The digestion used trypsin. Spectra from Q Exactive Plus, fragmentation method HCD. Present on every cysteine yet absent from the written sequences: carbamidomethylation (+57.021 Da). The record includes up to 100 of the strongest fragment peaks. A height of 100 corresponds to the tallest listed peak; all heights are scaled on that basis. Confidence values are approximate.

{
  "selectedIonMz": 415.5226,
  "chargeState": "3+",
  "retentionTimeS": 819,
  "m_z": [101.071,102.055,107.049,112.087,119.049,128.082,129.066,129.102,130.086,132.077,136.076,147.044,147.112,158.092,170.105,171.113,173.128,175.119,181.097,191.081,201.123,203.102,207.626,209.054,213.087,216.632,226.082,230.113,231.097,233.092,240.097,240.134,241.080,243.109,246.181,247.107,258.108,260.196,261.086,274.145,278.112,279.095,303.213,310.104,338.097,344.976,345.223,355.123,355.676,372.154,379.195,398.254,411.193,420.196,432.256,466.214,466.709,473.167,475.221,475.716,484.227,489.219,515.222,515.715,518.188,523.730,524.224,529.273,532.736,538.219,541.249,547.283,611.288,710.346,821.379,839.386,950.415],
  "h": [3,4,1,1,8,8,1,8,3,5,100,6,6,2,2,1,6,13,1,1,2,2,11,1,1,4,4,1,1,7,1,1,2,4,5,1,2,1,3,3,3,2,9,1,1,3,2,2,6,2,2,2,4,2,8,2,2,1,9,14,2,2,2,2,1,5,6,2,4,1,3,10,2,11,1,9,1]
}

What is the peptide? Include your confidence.
YNQEYDEKR
Confidence: 99%

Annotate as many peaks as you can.
175.119: y1, 303.213: y2, 432.256: y3, 216.632: y3++, 547.283: y4, 274.145: y4++, 710.346: y5, 355.676: y5++, 839.386: y6, 420.196: y6++, 484.227: y7++, 541.249: y8++, 278.112: b2, 158.092: y1-NH3, 207.626: y3-H2O++, 529.273: y4-H2O, 821.379: y6-H2O, 411.193: y6-H2O++, 950.415: y7-NH3, 475.221: y7-H2O++, 475.716: y7-NH3++, 532.736: y8-NH3++, 261.086: b2-NH3, 518.188: b4-NH3, 230.113: internal QE-CO, 240.097: internal QE-H2O, 243.109: internal NQ, 258.108: internal QE, 279.095: internal YD, 101.071: imm. Q, 102.055: imm. E, 112.087: imm. R-NH3, 136.076: imm. Y

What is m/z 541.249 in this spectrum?
m/z 541.249 is identified as y8++, representing the last 8 residues (NQEYDEKR), charge 2+.